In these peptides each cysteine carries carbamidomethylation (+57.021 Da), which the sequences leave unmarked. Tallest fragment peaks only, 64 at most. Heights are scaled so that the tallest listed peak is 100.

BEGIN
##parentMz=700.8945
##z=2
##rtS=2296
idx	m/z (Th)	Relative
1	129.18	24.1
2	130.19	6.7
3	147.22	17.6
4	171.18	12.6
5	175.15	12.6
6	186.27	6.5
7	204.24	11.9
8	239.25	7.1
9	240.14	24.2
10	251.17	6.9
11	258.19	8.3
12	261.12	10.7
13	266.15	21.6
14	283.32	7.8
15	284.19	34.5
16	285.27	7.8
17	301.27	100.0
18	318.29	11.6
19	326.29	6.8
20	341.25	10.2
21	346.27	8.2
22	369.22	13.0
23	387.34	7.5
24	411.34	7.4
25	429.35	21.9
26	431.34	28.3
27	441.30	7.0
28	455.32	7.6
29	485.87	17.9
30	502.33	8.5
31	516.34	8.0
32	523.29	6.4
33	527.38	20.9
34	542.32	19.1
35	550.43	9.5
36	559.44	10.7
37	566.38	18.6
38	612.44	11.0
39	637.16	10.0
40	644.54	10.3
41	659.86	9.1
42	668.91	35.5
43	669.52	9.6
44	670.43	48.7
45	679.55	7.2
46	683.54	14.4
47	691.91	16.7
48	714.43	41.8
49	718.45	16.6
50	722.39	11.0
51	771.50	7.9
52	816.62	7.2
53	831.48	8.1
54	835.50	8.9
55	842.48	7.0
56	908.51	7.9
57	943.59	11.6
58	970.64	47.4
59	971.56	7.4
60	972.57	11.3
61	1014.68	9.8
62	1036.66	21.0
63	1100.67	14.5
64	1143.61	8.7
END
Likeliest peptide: IGIM[Oxidation]PGHIHKPGK (prob. 0.99)
Formula: C63H105N19O15S; Explained intensity: 49%; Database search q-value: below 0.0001; Residues the ladder does not order: P5-G6
Identified fragments: y1-H2O 129.18; y1 147.22; b2 171.18; y2-H2O 186.27; y2 204.24; b3-H2O 266.15; y3-H2O 283.32; b3 284.19; y3 301.27; y4-H2O 411.34; y4 429.35; b4 431.34; y9 2+ 485.87; y10 2+ 559.44; y5 566.38; y12 2+ 644.54; y6 679.55; precursor-H2O 2+ 691.91; b7 722.39; y7 816.62; b8 835.50; y9 970.64; y9 M+1 971.56; b9 972.57; b10 1100.67

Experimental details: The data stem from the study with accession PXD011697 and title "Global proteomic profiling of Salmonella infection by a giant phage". Sample origin: Salmonella phage SPN3US. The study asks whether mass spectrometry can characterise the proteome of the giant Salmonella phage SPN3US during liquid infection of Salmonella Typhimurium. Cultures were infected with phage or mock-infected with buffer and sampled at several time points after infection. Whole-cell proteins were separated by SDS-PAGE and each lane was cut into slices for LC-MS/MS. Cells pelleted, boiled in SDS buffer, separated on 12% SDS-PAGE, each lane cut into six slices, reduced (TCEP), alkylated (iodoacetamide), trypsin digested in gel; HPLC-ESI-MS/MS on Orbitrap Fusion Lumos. Sample details: material: cells; medium: M9CA medium with glucose. The proteins had been digested by trypsin. The peptides were measured on Orbitrap Fusion Lumos. Low-resolution MS/MS; allow 0.5 m/z on fragment masses.